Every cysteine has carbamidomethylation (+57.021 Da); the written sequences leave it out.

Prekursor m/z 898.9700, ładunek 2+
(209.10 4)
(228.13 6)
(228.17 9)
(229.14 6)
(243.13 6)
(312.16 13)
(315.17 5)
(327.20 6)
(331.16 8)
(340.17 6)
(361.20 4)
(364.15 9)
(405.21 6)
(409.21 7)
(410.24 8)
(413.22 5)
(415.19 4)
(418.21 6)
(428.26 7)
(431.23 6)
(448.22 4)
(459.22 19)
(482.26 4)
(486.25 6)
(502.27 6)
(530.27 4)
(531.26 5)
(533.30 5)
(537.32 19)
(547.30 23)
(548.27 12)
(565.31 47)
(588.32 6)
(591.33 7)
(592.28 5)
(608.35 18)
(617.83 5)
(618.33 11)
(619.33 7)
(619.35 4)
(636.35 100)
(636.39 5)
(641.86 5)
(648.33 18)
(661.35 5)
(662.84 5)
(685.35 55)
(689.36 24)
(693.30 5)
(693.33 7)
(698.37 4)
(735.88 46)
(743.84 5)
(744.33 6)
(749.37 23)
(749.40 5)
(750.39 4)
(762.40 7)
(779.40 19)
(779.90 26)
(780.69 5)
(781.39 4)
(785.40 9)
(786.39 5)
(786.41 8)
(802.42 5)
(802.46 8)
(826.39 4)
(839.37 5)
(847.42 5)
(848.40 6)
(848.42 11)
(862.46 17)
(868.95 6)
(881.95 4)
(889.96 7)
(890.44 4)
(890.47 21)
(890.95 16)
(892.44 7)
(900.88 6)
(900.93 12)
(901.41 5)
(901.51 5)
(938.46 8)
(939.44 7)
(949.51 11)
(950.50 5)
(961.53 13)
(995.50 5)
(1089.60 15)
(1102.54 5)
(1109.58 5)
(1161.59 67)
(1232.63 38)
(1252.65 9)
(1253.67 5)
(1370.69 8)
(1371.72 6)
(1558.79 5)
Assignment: LNVTHAPDFLTGLQDR - 99%
Mass error: +2.1 ppm | Matched intensity: 49% | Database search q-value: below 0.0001 | Observed mass: 1795.925 Da | Residues whose order the peaks leave open: L1-N2, P7-D8, G12-L13, Q14-R16
Fragment annotation:
418.21: y3
588.32: y5
689.36: y6
949.51: y8
1161.59: y10
1232.63: y11
685.35: y12 2+
735.88: y13 2+
785.40: y14 2+
228.13: b2
327.20: b3
428.26: b4
565.31: b5
636.35: b6
848.42: b8
995.50: b9
410.24: b4-H2O
547.30: b5-H2O
618.33: b6-H2O
619.33: b6-NH3
537.32: a5
608.35: a6
889.96: parent-H2O 2+
209.10: int(HA)
315.17: int(NVT)

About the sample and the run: Source species: Adineta vaga. Conditions of this sample: material: whole animal soluble protein extract. Peptides were produced with trypsin as the protease. Acquisition instrument: timsTOF Pro.